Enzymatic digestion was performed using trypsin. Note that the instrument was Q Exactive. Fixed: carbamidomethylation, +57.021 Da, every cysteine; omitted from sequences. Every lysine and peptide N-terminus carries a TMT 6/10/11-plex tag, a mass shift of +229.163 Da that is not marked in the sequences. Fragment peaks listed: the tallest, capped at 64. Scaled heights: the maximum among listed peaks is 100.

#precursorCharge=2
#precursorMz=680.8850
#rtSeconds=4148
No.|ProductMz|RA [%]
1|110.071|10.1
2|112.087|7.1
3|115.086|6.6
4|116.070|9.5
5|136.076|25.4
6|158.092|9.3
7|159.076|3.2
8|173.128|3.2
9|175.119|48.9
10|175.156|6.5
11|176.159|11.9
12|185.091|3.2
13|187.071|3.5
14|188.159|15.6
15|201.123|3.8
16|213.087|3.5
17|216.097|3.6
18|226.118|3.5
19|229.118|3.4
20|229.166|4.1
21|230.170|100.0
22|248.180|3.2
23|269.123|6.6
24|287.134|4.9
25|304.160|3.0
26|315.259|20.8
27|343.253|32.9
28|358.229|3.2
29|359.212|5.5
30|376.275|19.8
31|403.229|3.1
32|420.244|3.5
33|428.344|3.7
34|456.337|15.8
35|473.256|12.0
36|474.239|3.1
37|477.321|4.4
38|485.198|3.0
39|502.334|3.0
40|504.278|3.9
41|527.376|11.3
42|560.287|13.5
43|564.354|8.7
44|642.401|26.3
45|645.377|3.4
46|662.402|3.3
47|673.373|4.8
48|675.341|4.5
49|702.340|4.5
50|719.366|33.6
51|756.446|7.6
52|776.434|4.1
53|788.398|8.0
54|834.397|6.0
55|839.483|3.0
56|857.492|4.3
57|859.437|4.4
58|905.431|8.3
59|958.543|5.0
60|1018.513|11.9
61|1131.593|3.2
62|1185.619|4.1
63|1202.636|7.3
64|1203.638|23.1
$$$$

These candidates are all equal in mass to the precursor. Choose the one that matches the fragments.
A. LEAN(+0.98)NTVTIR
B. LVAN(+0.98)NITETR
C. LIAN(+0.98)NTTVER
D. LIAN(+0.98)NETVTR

Option C: LIAN(+0.98)NTTVER. Ion matches (b and y): 3 for A, 3 for B, 15 for C and 10 for D.

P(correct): 99%
Assigned peaks:
175.119	y1
304.160	y2
403.229	y3
504.278	y4
719.366	y6
834.397	y7
905.431	y8
1018.513	y9
343.253	b1
456.337	b2
527.376	b3
642.401	b4
756.446	b5
857.492	b6
958.543	b7
158.092	y1-NH3
287.134	y2-NH3
702.340	y6-NH3
839.483	b6-H2O
315.259	a1
428.344	a2
159.076	int AN(+0.98)-CO
173.128	int TV-CO
187.071	int AN(+0.98)
201.123	int TV
216.097	int NT
229.118	int VE
112.087	imm. R-NH3
230.170	whole tag